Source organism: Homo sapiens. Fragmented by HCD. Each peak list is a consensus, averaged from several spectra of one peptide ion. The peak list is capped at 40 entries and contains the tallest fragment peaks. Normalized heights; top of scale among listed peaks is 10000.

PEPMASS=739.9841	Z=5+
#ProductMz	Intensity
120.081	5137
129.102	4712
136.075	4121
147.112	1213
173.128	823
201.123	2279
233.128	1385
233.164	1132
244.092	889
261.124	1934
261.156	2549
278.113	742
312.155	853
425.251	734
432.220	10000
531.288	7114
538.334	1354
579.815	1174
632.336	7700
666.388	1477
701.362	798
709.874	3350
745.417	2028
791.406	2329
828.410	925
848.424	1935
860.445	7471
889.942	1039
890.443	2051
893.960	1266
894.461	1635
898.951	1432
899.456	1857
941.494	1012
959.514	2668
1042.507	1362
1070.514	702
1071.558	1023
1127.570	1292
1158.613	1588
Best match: KGPAAIQKNYSPYYNTIDDLKDQIVDLTVGNNK
Match confidence: very strong, 99%
Modifications: none
Formula: C164H259N43O54
Calculated mass: 3694.8843 Da
Intensity explained: 88%
Bond coverage: 18 of 32
From protein: Keratin, type I cytoskeletal 9 (KRT9, P35527)
Position in protein: 192-224
Species: Homo sapiens
Order not shown by the fragments: K1-A5, K8-S11, P12-Y13, L20-I24, G30-N31
Assignments: 147.112 -> y1; 261.156 -> y2; 432.220 -> y4; 531.288 -> y5; 632.336 -> y6; 745.417 -> y7; 860.445 -> y8; 959.514 -> y9; 893.960 -> y16²⁺; 425.251 -> b5; 538.334 -> b6; 666.388 -> b7; 1158.613 -> b11; 579.815 -> b11²⁺; 709.874 -> b13²⁺; 791.406 -> b14²⁺; 848.424 -> b15²⁺; 898.951 -> b16²⁺; 1070.514 -> b19²⁺; 129.102 -> y1-H2O; 941.494 -> y9-H2O; 701.362 -> b13-NH3²⁺; 889.942 -> b16-H2O²⁺; 890.443 -> b16-NH3²⁺; 173.128 -> int TV-CO; 201.123 -> int TV; 233.128 -> int PY-CO; 244.092 -> int DQ; 261.124 -> int PY; 278.113 -> int NY; 136.075 -> imm. Y; 894.461 -> y16²⁺ isotope; 899.456 -> b16²⁺ isotope